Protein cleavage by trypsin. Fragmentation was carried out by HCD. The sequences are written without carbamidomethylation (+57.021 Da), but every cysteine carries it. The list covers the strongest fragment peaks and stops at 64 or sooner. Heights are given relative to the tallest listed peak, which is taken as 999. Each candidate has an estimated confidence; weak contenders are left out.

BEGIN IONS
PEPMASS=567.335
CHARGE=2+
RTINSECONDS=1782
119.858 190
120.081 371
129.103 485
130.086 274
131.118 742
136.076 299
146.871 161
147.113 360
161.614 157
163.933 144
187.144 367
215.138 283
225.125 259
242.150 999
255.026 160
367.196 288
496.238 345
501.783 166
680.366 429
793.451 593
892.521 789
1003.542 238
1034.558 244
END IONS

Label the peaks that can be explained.
y1 147.113
y3 367.196
y4 496.238
y6 680.366
y7 793.451
y8 892.521
b2 242.150
y1-H2O 129.103
y1-NH3 130.086
y9-NH3 1003.542
y9-H2O++ 501.783
b2-NH3 225.125
immonium Y 136.076

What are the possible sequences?
LQVLIAEGYK (99%)

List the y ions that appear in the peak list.
y1, y3, y4, y6, y7 and y8.

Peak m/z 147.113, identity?
The signal at m/z 147.113 is annotated y1: the last residue (K), charge 1+.

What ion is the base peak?
At m/z 242.150 the ion is b2, which denotes the first 2 residues (LQ), charge 1+.